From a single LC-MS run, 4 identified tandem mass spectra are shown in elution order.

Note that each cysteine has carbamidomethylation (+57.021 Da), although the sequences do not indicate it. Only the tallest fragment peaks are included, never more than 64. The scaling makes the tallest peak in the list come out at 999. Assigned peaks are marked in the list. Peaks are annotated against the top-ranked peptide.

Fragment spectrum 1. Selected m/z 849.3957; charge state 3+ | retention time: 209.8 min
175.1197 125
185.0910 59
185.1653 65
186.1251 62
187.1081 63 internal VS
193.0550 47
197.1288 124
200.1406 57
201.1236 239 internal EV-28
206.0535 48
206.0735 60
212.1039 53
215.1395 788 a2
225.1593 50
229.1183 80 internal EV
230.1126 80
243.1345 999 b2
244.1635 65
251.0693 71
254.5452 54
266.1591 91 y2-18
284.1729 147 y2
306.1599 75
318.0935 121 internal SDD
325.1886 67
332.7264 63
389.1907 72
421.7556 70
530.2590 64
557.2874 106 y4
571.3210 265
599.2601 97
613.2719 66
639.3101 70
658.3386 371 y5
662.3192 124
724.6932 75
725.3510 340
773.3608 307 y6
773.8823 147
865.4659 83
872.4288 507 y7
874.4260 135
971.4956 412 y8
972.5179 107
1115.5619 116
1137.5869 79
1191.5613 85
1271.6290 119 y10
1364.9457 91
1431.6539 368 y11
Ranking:
* LEVSDDLENVCNWVVDTCLHK picked at isotope +1: good, 85%
* LEVSDDLEN[+0.9840]VCNWVVDTCLHK: speculative, 5%
Deamidation and a 13C precursor both add about 1 Da.
Theoretical neutral mass: 2544.1625 Da
Matched intensity: 59%
Cleavages seen: 9 of 20

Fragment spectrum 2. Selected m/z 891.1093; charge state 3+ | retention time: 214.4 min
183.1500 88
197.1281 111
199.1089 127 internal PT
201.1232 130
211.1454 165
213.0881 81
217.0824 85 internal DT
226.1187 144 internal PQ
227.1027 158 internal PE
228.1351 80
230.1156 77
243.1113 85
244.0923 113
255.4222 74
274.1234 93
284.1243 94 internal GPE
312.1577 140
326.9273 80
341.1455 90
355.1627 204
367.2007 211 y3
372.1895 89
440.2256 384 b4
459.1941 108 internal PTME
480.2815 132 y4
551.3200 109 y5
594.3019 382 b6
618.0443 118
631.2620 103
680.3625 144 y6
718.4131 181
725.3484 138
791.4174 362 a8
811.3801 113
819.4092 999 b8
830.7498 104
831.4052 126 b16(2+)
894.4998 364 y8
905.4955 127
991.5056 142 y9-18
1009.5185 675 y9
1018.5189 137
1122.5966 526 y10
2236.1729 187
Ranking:
* RGPEPGPQPTMEGDVLDTLEALGYK picked at isotope +1: good, 90%
Theoretical neutral mass: 2669.3007 Da
Matched intensity: 64%
Cleavages seen: 10 of 24

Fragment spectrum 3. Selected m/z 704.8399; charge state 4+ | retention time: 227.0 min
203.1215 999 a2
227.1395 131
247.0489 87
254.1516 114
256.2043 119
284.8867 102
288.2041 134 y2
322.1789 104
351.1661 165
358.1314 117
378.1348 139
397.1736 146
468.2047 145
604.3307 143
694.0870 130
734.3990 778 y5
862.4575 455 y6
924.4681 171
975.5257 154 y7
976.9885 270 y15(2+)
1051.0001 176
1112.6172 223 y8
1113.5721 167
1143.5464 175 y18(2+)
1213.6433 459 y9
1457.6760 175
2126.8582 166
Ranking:
* VMEGLDAFDDLMQHTHIQPWYLR picked at isotope +1: good, 90%
Theoretical neutral mass: 2814.3258 Da
Matched intensity: 59%
Cleavages seen: 8 of 22

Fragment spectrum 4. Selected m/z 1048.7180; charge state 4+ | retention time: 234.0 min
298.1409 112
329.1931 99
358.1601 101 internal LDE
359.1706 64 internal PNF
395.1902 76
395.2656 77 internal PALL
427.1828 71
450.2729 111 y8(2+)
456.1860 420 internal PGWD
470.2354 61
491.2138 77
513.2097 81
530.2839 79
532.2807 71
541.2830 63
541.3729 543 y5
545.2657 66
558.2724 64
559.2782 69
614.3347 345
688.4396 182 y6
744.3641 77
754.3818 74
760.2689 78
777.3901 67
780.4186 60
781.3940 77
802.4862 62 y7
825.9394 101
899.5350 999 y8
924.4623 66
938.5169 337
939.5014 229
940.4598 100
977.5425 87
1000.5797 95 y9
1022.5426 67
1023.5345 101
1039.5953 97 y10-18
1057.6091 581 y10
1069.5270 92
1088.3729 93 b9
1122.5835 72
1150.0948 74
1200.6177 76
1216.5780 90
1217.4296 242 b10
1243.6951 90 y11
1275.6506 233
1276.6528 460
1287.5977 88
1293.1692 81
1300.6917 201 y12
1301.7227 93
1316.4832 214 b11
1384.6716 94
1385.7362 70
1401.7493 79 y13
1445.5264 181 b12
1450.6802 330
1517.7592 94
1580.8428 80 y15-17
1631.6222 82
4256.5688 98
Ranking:
* GCHESCLDEEVEGQGFCSGPGWDPVTGWGTPNFPALLK picked at isotope +1: good, 90%
Theoretical neutral mass: 4189.8245 Da
Matched intensity: 48%
Cleavages seen: 13 of 37

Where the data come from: Sample origin: Homo sapiens. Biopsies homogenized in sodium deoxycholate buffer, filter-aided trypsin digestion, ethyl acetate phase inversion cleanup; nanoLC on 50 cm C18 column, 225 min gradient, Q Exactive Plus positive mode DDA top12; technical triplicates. Proteins were digested with trypsin. The fragments were produced by HCD.